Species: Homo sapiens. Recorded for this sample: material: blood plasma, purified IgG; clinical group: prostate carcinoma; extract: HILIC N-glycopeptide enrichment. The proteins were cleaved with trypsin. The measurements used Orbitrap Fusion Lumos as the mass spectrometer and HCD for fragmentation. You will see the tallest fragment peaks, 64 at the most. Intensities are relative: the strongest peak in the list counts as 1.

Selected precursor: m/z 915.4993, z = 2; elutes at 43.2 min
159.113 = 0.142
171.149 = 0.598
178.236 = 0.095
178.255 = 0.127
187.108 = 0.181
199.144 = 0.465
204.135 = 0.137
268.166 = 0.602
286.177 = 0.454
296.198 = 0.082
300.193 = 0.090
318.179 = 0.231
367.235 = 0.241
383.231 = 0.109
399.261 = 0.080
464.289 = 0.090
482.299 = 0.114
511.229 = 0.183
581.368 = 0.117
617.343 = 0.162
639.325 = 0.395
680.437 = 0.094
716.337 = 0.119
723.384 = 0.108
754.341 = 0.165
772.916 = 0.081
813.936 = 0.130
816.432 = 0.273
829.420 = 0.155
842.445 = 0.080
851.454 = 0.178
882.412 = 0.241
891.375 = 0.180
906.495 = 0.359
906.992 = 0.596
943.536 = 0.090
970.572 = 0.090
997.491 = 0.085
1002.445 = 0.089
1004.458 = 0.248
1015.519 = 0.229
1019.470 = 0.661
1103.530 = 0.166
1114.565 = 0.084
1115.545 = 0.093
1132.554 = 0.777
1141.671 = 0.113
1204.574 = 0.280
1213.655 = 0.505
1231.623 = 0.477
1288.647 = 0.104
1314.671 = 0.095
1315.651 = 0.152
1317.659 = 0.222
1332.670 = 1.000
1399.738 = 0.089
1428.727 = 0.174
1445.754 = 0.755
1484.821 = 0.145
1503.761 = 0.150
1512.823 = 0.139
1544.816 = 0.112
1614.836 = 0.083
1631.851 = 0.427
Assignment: VVSVLTVLHQDWLNGK + a sodium ion in place of a proton (+21.982 Da) (site open) (0.90)
Annotation: y11 (1332.670), y9 (1132.554), y12 (1445.754), y8 (1019.470), b3-H2O (268.166), a2 (171.149), p-NH3^2 (906.992), b11 (1213.655), y10 (1231.623), b2 (199.144), b3 (286.177), y14 (1631.851), p-H2O^2 (906.495), y14^2 (816.432), y7 (882.412), b4-H2O (367.235), y3 (318.179), y2-NH3 (187.108), y12-NH3 (1428.727), y5 (617.343), y11-NH3 (1315.651), a13 (1484.821), b13 (1512.823), y2 (204.135), b14^2 (813.936), b6-H2O (581.368), y13 (1544.816), y12^2 (723.384), y11-H2O (1314.671), b7-H2O (680.437), SVL internal (300.193), y8-NH3 (1002.445), b12 (1399.738), y14-NH3 (1614.836), y13^2 (772.916), b15^2 (842.445), VSVL internal (399.261)